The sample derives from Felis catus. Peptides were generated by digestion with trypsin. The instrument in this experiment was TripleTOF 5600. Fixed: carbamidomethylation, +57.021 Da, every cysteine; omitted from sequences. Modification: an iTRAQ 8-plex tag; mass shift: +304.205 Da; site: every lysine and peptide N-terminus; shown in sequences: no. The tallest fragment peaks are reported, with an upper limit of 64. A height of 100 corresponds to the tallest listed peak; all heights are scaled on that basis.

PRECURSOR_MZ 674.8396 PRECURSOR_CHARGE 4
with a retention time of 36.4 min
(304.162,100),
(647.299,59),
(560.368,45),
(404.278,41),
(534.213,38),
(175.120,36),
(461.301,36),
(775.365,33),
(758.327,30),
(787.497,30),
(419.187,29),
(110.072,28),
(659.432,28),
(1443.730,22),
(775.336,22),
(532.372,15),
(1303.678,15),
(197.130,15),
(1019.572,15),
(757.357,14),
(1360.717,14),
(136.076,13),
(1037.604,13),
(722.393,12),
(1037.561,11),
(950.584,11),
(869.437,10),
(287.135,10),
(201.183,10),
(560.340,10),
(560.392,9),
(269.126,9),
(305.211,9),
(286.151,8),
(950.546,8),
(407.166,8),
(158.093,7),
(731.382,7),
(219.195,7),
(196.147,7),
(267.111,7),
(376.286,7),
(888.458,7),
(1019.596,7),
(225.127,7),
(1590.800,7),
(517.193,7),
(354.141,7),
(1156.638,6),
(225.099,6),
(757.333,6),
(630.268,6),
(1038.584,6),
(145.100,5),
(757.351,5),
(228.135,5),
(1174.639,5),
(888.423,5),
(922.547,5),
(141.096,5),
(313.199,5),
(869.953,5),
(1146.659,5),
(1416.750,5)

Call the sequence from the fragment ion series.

Precursor m/z 674.8396 at 4+ works out to 2695.329 Da neutral mass.

With water plus a proton (19.018) as the starting point, the y ladder from the C-terminus reads:
y1 175.120: +156.102 = R
y2 304.162: +129.042 = E
y3 419.187: +115.025 = D
y4 534.213: +115.026 = D
y5 647.299: +113.086 = L/I
y6 775.365: +128.066 = Q
y7 888.458: +113.093 = L/I
MH+ exceeds the last y ion by 1807.88, corresponding to a gap, left open

b ladder from the N-terminus, baseline proton = 1.007:
b1 404.278: +403.271 = V with the terminal +304.21
b2 461.301: +57.023 = G
b3 560.368: +99.067 = V
b4 659.432: +99.064 = V
b5 787.497: +128.065 = Q
b6 950.546: +163.049 = Y
b8 1174.639: +224.093 = perhaps H + S (order unknown)
b9 1303.678: +129.039 = E
b10 1360.717: +57.039 = G

b 1360.717 plus y 888.458 differs from the neutral mass plus two protons by 448.17 = a gap, left open

From these steps alone: VGVVQY<gap 224.093>EG<gap 448.17>LQLDDER. Read L as L or I.

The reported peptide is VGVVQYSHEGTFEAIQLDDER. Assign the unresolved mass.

224.093 Da is SH, whose residues add up to 224.091.
448.17 Da is TFEA, whose residues add up to 448.196.
The whole peptide comes to 2695.340 Da, against 2695.329 measured.

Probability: 0.99
Explained peaks: 175.120 -> y1, 304.162 -> y2, 419.187 -> y3, 534.213 -> y4, 647.299 -> y5, 775.365 -> y6, 888.458 -> y7, 404.278 -> b1, 461.301 -> b2, 560.368 -> b3, 659.432 -> b4, 787.497 -> b5, 950.546 -> b6, 1037.604 -> b7, 1174.639 -> b8, 1303.678 -> b9, 1360.717 -> b10, 731.382 -> b11++, 869.437 -> b13++, 158.093 -> y1-NH3, 286.151 -> y2-H2O, 287.135 -> y2-NH3, 517.193 -> y4-NH3, 630.268 -> y5-NH3, 757.351 -> y6-H2O, 758.327 -> y6-NH3, 1019.572 -> b7-H2O, 1156.638 -> b8-H2O, 1443.730 -> b11-H2O, 722.393 -> b11-H2O++, 1590.800 -> b12-H2O, 376.286 -> a1, 532.372 -> a3, 1146.659 -> a8, 225.099 -> internal-SH, 228.135 -> internal-VQ, 354.141 -> internal-SHE, 110.072 -> Imm-H, 136.076 -> Imm-Y, 305.211 -> tag ion